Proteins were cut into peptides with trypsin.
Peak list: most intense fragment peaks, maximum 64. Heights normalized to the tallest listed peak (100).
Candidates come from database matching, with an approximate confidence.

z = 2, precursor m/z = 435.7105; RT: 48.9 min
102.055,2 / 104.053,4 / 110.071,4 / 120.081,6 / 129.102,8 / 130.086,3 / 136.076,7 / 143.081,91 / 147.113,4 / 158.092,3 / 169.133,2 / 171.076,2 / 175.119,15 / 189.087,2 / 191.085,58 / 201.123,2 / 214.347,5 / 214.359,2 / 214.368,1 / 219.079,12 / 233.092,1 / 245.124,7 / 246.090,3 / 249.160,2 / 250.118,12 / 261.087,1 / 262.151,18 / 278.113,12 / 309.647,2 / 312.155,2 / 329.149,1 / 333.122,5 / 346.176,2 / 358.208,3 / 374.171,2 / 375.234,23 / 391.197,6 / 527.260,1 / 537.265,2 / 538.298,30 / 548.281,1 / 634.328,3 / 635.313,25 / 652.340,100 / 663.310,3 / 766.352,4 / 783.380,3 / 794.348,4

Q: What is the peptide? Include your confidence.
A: SMNYISR
Assignment confidence: almost certain, 99%

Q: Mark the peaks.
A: y5 652.340; a2 191.085; y4 538.298; y5-NH3 635.313; y3 375.234; y2 262.151; y1 175.119; b2 219.079; int(NY-CO) 250.118; int(NY) 278.113; y2-NH3 245.124; imm Y 136.076; int(NYI) 391.197; b3 333.122; imm M 104.053; y6-NH3 766.352; y5-H2O 634.328; y3-NH3 358.208; y6 783.380; y1-NH3 158.092; int(MN) 246.090; int(IS) 201.123

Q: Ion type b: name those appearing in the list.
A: b2 and b3.

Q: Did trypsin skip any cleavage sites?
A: No site was missed.